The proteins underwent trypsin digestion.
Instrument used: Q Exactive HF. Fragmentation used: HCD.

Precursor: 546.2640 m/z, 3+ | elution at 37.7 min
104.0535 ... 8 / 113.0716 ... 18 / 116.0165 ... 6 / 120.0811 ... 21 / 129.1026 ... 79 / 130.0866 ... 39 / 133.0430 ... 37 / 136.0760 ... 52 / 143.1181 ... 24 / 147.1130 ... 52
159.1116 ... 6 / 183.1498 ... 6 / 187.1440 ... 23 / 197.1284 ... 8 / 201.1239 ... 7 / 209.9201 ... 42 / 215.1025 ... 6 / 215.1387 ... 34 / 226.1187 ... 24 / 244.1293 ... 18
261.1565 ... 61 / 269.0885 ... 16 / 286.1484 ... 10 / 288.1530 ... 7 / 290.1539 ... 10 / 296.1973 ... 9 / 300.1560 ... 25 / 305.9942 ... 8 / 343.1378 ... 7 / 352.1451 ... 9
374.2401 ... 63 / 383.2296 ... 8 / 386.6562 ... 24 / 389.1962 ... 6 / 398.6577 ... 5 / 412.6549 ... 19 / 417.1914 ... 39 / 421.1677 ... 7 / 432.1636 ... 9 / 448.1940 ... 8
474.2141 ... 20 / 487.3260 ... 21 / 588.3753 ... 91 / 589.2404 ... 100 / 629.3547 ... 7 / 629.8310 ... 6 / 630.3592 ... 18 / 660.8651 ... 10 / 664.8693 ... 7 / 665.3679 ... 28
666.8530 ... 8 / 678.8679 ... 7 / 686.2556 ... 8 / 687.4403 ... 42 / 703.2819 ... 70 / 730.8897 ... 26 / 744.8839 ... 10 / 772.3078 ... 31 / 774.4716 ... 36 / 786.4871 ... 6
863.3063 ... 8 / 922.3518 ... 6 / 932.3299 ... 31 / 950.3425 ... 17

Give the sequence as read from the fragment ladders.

With a charge of 3+, the precursor at m/z 546.2640 amounts to 1635.770 Da as a neutral molecule.

Starting from water plus a proton (19.018), the y series reads from the C-terminus:
y1 147.1130: +128.0952 = K
y2 261.1565: +114.0435 = N
y3 374.2401: +113.0836 = L/I
y4 487.3260: +113.0859 = L/I
y5 588.3753: +101.0493 = T
y6 687.4403: +99.0650 = V
y7 774.4716: +87.0313 = S
End of the y ladder to MH+: 862.31 = a stretch that the mass alone does not identify

Beginning at a proton (1.007), read the b ions from the N-terminus:
b2 286.1484: +285.1411 = a gap that may be E + R, or V + W (this step gives no order)
b3 417.1914: +131.0430 = M
b4 474.2141: +57.0227 = G
b5 589.2404: +115.0263 = D
b6 703.2819: +114.0415 = N
b7 863.3063: +160.0244 = C(+57.02)
b8 950.3425: +87.0362 = S

These steps get as far as (285.1411 Da)MGDNC(cam)SVTLLNK, leaving the gaps open. Mass does not tell L from I, so L stands for either.

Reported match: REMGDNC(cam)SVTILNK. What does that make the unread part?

Gap 285.1411 -> RE (285.144)
Total: 1635.771 Da calculated, 1635.770 Da from the precursor.

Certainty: 99%
Ion assignments: 589.2404: b5; 588.3753: y5; 129.1026: y1-H2O; 703.2819: b6; 374.2401: y3; 261.1565: y2; 147.1130: y1; 687.4403: y6; 417.1914: b3; 130.0866: y1-NH3; 133.0430: Imm-C(cam); 774.4716: y7; 215.1387: int. TI; 932.3299: b8-H2O; 187.1440: int. TI-CO; 487.3260: y4; 474.2141: b4; 244.1293: y2-NH3; 950.3425: b8; 286.1484: b2; 352.1451: b6++; 432.1636: b7++; 686.2556: b6-NH3; 863.3063: b7; 197.1284: int. TI-H2O; 104.0535: Imm-M; 288.1530: int. SVT; 201.1239: int. VT; 343.1378: b6-H2O++; 922.3518: a8; 389.1962: a3